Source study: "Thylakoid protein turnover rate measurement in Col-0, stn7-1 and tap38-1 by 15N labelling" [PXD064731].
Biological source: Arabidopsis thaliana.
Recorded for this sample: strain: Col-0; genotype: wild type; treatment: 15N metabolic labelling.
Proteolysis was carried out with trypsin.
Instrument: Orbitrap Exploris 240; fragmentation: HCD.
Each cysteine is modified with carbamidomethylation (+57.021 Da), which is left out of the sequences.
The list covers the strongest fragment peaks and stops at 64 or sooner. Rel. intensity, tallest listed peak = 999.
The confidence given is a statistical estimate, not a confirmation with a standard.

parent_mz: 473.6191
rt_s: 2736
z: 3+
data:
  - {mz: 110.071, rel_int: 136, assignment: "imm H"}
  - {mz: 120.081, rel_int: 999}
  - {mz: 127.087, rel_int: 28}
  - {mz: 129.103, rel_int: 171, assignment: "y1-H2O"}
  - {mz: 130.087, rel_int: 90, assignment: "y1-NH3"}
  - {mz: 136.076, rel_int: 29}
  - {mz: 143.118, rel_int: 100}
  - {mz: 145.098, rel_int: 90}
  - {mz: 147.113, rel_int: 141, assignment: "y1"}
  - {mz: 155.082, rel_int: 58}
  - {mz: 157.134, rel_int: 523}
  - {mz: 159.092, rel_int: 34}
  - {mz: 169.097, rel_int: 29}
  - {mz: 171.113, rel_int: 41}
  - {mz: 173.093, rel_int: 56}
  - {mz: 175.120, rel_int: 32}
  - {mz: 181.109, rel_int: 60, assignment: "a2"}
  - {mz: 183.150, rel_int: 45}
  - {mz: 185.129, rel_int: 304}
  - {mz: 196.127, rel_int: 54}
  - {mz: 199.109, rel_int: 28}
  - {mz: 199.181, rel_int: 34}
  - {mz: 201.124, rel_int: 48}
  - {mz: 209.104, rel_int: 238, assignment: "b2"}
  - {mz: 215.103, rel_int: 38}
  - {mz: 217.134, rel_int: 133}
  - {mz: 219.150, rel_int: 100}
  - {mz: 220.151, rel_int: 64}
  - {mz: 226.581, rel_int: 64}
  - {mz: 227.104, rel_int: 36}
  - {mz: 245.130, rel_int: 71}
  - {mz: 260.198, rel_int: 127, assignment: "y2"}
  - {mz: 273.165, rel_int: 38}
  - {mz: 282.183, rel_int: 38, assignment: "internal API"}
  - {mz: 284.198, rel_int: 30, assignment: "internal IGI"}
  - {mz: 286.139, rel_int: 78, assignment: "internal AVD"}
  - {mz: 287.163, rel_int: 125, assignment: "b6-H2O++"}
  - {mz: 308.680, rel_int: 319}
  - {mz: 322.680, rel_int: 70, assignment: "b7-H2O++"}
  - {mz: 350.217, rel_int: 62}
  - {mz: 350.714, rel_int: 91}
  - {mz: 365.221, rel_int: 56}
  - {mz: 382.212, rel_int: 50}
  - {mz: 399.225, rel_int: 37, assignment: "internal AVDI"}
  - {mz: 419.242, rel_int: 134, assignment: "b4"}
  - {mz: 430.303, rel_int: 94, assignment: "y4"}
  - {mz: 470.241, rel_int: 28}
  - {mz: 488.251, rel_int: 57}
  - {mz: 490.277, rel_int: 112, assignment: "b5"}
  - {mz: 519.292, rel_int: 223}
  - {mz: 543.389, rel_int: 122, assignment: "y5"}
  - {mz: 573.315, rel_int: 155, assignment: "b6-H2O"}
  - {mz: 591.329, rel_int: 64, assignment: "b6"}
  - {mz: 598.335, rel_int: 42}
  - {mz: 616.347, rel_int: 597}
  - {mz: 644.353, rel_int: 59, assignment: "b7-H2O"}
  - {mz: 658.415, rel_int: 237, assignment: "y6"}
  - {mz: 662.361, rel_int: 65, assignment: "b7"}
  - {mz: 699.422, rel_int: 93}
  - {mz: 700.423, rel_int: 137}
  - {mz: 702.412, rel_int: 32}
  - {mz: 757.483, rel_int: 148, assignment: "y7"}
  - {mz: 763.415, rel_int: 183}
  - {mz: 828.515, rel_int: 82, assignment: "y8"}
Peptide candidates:
  HAPIATAVDIGILK, 0.99
Modified residues: none; Formula: C65H111N17O18; Calculated monoisotopic mass: 1417.8293 Da; Matched intensity: 34%; Backbone bonds with an ion: 10 of 13; Protein: ATP synthase epsilon chain, chloroplastic (atpE, P09468); Location: 37-50; Stretches of unproven order: H1-A2, P3-I4, G11-I12